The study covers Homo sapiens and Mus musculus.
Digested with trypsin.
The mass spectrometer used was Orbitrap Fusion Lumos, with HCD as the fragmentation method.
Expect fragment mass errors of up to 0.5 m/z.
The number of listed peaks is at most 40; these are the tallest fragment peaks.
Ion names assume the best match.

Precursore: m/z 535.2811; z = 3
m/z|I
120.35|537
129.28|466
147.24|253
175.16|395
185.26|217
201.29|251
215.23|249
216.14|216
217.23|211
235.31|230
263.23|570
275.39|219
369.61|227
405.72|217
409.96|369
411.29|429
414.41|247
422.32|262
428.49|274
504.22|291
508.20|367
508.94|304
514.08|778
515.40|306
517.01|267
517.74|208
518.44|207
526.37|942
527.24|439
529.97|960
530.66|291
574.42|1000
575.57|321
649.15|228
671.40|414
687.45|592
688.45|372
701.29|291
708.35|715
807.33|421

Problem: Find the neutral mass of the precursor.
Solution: From (m/z − 1.00728) × 3 we get 1602.821 Da.

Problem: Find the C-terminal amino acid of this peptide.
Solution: That is arginine (R).

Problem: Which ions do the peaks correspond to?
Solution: 175.16: y1 | 263.23: y6^3 | 409.96: b7^2 | 411.29: y3 | 574.42: y4 | 575.57: y4 isotope | 671.40: b6 | 687.45: y5

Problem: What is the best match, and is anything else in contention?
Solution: KDIAQDM[Oxidation]VLYHVR
Confidence: 99%